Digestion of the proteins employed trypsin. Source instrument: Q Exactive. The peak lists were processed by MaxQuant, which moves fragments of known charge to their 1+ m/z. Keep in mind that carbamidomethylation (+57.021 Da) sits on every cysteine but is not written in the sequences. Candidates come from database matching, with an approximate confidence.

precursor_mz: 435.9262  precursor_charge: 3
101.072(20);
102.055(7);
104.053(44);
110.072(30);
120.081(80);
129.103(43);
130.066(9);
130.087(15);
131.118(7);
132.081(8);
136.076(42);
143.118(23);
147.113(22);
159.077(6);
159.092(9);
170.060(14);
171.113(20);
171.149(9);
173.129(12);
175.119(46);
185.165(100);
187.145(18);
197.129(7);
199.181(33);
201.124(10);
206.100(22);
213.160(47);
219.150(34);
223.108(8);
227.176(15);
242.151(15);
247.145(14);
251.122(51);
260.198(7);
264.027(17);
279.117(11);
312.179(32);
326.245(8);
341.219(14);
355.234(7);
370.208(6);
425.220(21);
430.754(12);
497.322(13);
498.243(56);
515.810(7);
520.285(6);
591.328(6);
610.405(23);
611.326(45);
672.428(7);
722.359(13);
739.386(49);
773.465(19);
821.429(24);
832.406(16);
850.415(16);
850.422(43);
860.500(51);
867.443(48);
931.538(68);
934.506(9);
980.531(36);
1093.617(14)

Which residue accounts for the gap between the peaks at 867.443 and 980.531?
The gap comes to 113.088. The residue that fits is leucine or isoleucine (L/I), residue mass 113.084.

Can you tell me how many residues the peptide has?
A total of 11 residues.

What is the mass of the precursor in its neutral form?
Using (m/z − 1.00728) × 3, the mass is 1304.757 Da.

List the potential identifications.
IVILQQLGEHR
Probability correct: 99%

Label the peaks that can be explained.
ion	m/z
immonium Q	101.072
immonium E	102.055
immonium H	110.072
y1	175.119
a2	185.165
b2	213.160
y2	312.179
b3	326.245
int(ILQ)	355.234
int(LQQ)	370.208
y7-H2O^2+	425.220
y4	498.243
y5	611.326
y6-NH3	722.359
y6	739.386
y7-NH3	850.415
y7	867.443
y8	980.531
y9	1093.617